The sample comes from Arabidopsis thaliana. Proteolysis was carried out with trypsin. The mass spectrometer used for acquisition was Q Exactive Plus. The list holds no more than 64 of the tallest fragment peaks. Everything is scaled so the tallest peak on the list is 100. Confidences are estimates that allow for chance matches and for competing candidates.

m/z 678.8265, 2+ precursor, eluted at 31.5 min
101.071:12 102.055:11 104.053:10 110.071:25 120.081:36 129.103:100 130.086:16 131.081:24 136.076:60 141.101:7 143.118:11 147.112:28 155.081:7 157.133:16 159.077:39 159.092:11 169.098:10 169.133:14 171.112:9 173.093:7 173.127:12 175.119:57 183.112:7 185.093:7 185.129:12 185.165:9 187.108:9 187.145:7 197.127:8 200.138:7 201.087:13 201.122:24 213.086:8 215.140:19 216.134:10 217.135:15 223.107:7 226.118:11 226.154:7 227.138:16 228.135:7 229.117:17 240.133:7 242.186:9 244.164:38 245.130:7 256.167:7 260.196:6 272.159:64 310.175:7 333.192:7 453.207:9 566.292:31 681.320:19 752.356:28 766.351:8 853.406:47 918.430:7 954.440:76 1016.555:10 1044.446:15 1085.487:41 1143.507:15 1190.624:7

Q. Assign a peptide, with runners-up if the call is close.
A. {"SALMTTADLYDR": "99%"}

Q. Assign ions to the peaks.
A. 954.44 (y8); 272.16 (b3); 136.08 (Y immonium); 175.12 (y1); 853.41 (y7); 1085.49 (y9); 159.08 (b2); 244.16 (a3); 566.29 (y4); 752.36 (y6); 131.08 (a2); 201.12 (int DL-CO); 681.32 (y5); 229.12 (int DL); 157.13 (int AL-CO); 217.14 (int LM-CO); 185.13 (int AL); 104.05 (M immonium); 453.21 (y3); 245.13 (int LM); 173.09 (int TA); 155.08 (int TA-H2O)

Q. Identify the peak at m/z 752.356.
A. Ion y6 is the peak at m/z 752.356: the last 6 residues (ADLYDR), charge 1+.